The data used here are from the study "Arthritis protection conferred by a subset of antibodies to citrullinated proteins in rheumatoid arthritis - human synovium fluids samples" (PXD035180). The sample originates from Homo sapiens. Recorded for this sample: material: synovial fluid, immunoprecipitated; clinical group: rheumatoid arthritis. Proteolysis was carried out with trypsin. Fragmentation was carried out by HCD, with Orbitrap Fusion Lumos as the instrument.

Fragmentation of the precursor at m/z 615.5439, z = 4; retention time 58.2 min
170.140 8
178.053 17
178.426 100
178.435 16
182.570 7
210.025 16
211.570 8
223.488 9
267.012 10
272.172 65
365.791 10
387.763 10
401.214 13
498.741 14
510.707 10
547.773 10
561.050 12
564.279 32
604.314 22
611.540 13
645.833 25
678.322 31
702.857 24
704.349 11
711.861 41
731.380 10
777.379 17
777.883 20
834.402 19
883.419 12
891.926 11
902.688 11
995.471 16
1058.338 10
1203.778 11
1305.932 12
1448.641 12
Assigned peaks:
y2 +PR: 272.17
y3 +E: 401.21
y4 +Y: 564.28
y5 +N: 678.32
b8: 995.47
b9 2+ +V: 547.77
b10 2+ +I: 604.31
b12 2+ +TN: 711.86
b13 2+ +M: 777.38
b14 2+ +N: 834.40
b11-H2O 2+: 645.83
b12-H2O 2+: 702.86
b13 2+ isotope: 777.88
ID: DQT[-18.0106]IRFDHVITNMNNNYEPR
Conf.: very low, 30%
Other candidates: D[-18.0106]QTIRFDHVITNMNNNYEPR - very low, 30%; DQTIRFD[-18.0106]HVITNMNNNYEPR - very low, 30%
Too few site-determining ions to place the modification firmly.